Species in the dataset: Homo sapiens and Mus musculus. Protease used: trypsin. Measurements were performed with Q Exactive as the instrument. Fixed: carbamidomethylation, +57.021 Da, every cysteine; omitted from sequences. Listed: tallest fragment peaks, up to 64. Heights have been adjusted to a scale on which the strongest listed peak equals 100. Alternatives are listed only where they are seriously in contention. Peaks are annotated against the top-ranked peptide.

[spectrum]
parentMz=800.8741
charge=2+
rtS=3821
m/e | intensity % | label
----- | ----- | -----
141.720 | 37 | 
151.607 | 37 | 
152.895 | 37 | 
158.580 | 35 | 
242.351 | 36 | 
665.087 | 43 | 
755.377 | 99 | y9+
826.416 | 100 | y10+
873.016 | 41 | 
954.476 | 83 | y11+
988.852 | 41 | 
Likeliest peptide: MEDGTLQAGPGGASGPR
Probability correct: 60%
Alternatives: another sequence or form (40%)
Neutral mass: 1599.734 Da